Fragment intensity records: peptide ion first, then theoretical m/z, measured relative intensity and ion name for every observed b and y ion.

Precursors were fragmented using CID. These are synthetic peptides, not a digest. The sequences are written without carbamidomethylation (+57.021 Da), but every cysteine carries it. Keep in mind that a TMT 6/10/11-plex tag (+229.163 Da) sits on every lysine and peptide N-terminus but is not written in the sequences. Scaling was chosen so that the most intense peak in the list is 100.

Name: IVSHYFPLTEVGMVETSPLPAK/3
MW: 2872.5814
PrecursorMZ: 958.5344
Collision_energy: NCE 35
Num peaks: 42
343.254 2 b1
376.276 5 y1
377.755 1 y5(2+)
488.776 1 b6(2+)
529.355 1 b3
544.366 27 y3
593.845 2 b8(2+)
644.369 2 b9(2+)
657.450 3 y4
666.414 2 b4
708.890 12 b10(2+)
729.415 1 y12(2+)
754.502 100 y5
758.424 13 b11(2+)
786.935 27 b12(2+)
793.937 1 y13(2+)
829.477 6 b5
841.534 28 y6
844.461 1 y14(2+)
852.455 21 b13(2+)
901.989 24 b14(2+)
942.582 14 y7
966.511 20 b15(2+)
976.545 17 b6
1017.034 19 b16(2+)
1023.063 1 y17(2+)
1060.550 49 b17(2+)
1071.625 22 y8
1073.598 2 b7
1109.077 2 b18(2+)
1165.619 42 b19(2+)
1170.693 8 y9
1173.124 1 y19(2+)
1186.682 3 b8
1249.664 8 b21(2+)
1287.730 1 b9
1301.734 2 y10
1358.755 7 y11
1416.772 2 b10
1457.823 1 y12
1515.841 3 b11
1572.862 1 b12

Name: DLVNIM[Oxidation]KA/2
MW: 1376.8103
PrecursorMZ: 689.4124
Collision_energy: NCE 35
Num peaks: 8
345.197 67 b1
458.281 67 b2
557.350 100 b3
594.348 67 y3
644.889 67 b7(2+)
671.393 67 b4
784.477 67 b5
821.475 67 y5

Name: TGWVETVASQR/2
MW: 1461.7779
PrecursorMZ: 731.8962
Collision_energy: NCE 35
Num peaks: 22
303.178 11 y2
331.218 15 b1
388.239 22 b2
390.210 11 y3
445.241 11 y8(2+)
461.247 26 y4
538.280 26 y9(2+)
560.315 19 y5
566.791 22 y10(2+)
574.319 63 b3
661.363 100 y6
673.387 70 b4
790.405 48 y7
802.430 81 b5
889.474 48 y8
903.477 26 b6
1002.546 48 b7
1073.583 41 b8
1075.553 19 y9
1132.575 44 y10
1160.615 19 b9
1288.673 19 b10

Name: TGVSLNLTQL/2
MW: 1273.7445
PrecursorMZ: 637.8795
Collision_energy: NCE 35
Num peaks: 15
260.160 21 y2
331.218 2 b1
361.208 26 y3
474.292 9 y4
487.308 33 b3
574.340 11 b4
588.335 18 y5
687.424 27 b5
701.419 3 y6
788.451 14 y7
801.467 35 b6
914.551 100 b7
944.541 2 y9
1015.599 70 b8
1143.657 2 b9

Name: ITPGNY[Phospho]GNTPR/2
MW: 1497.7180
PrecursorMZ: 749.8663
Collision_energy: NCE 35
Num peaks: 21
272.172 10 y2
272.646 1 y5(2+)
343.254 35 b1
373.219 2 y3
444.302 61 b2
528.219 4 y9(2+)
541.355 5 b3
544.284 2 y5
578.743 5 y10(2+)
598.376 3 b4
712.419 3 b5
787.313 2 y6
901.356 3 y7
955.449 2 b6
958.378 38 y8
1012.470 2 b7
1055.431 100 y9
1126.513 6 b8
1156.478 13 y10
1227.561 5 b9
1324.614 3 b10

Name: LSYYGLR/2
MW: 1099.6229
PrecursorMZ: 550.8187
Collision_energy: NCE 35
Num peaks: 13
175.119 27 y1
288.203 2 y2
343.254 27 b1
345.224 6 y3
379.695 1 y6(2+)
430.286 15 b2
508.288 12 y4
593.350 42 b3
671.351 13 y5
756.413 40 b4
758.383 71 y6
813.434 100 b5
926.518 58 b6

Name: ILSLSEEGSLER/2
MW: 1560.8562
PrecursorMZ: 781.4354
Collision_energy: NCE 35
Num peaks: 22
304.162 2 y2
343.254 51 b1
417.246 4 y3
456.338 42 b2
504.278 2 y4
543.370 34 b3
561.299 74 y5
610.312 2 y11(2+)
656.454 30 b4
690.342 50 y6
743.486 20 b5
819.384 13 y7
872.529 42 b6
906.416 35 y8
1001.572 53 b7
1019.500 26 y9
1058.593 10 b8
1106.532 71 y10
1145.625 18 b9
1219.616 100 y11
1258.709 7 b10
1387.752 32 b11

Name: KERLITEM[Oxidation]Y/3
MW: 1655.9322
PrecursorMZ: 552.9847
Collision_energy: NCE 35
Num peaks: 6
471.242 33 y7(2+)
493.332 100 b4(2+)
535.763 13 y8(2+)
600.397 7 b6(2+)
664.919 40 b7(2+)
738.436 53 b8(2+)